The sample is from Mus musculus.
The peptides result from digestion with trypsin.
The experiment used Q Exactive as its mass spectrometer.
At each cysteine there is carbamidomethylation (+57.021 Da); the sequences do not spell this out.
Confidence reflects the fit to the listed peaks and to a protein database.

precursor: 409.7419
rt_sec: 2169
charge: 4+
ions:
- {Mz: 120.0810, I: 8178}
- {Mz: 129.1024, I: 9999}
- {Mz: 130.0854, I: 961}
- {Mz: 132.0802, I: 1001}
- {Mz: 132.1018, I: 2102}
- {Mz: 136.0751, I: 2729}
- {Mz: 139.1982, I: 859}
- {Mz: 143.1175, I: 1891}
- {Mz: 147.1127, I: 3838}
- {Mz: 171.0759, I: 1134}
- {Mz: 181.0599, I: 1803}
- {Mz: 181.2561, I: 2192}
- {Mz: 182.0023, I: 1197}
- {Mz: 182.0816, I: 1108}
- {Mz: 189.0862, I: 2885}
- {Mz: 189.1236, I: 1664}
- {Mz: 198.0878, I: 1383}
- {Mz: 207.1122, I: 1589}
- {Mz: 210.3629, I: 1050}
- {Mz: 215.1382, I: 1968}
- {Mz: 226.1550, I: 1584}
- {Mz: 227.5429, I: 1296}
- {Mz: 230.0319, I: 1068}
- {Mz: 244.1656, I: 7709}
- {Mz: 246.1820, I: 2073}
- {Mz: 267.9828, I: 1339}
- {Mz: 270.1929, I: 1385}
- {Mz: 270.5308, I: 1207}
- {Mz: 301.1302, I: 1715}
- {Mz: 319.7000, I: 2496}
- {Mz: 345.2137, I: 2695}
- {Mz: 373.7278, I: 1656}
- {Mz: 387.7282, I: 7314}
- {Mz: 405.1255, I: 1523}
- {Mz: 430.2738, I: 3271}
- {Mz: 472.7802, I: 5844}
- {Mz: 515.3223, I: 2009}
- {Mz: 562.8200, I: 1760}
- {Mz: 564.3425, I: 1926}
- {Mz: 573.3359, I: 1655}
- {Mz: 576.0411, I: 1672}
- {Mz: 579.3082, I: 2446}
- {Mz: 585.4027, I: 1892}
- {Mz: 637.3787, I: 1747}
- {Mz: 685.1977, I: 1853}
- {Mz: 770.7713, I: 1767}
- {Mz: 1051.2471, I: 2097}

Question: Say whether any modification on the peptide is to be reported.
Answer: Modifications to report: none.

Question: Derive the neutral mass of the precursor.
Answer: Result 1634.938 Da; calc: (m/z − 1.00728) × 4.

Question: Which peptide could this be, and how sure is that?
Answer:
#1 RLPNRHIGISFTPK (prob. 0.99)

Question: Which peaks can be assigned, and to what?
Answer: [(147.1127, "y(1)"), (244.1656, "y(2)"), (345.2137, "y(3)"), (579.3082, "y(5)"), (270.1929, "b(2)"), (387.7282, "b(6) 2+"), (472.7802, "b(8) 2+"), (129.1024, "y(1)-H2O"), (130.0854, "y(1)-NH3"), (226.1550, "y(2)-H2O"), (120.0810, "imm F")]

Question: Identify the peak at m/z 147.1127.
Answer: For m/z 147.1127, the assignment is y(1): the last residue (K), charge 1+.

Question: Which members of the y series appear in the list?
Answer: y1, y2, y3 and y5.